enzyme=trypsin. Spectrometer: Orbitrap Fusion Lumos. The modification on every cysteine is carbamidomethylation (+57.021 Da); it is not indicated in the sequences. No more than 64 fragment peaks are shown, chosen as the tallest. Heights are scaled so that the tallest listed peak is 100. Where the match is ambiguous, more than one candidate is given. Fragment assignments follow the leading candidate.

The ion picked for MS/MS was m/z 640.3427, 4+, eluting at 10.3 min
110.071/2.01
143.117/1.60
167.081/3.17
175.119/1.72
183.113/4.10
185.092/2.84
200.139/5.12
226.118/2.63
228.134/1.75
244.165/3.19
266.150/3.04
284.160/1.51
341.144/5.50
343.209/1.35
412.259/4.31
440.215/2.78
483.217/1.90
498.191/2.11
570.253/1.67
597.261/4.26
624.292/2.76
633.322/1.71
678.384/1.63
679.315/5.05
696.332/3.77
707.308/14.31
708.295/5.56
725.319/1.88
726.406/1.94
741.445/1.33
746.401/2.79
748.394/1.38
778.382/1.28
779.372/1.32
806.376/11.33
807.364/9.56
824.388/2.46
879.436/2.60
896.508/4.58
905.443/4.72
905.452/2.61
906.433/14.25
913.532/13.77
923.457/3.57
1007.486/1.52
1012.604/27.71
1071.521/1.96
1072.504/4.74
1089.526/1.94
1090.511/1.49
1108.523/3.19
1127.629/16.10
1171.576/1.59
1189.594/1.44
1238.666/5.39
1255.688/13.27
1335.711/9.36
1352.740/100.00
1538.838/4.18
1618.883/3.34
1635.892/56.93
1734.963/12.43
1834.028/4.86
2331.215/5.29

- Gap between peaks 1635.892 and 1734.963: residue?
  gap=99.071; residue=valine (V); residue mass=99.068

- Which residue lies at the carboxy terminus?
  That is arginine (R).

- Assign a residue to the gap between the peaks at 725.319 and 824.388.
  The gap comes to 99.069. The residue that fits is valine (V), residue mass 99.068.

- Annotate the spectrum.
  110.071 immonium H, 167.081 internal PS-H2O, 175.119 y1, 185.092 internal PS, 200.139 a2, 226.118 internal PQ, 228.134 b2, 266.150 internal VPS-H2O, 284.160 internal VPS, 341.144 internal PQD, 343.209 y3, 440.215 internal VPQD, 483.217 b5-H2O, 570.253 b6-H2O, 707.308 b7-H2O, 708.295 b7-NH3, 725.319 b7, 726.406 y13++, 806.376 b8-H2O, 807.364 b8-NH3, 824.388 b8, 896.508 y8-NH3, 905.452 b9-H2O, 906.433 b9-NH3, 913.532 y8, 923.457 b9, 1012.604 y9, 1089.526 b11-H2O, 1090.511 b11-NH3, 1127.629 y10, 1238.666 y11-NH3, 1255.688 y11, 1335.711 y12-NH3, 1352.740 y12, 1538.838 y14, 1635.892 y15, 1734.963 y16, 1834.028 y17, 2331.215 y22

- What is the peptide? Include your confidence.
  QVASDSHVVPSVPQDVPAFVRPAR (near certain)

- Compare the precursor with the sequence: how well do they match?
  The theoretical m/z is 640.3423, which gives an error of +0.6 ppm.

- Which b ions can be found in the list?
  b2, b7, b8 and b9.

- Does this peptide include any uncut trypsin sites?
  Missed cleavages: none.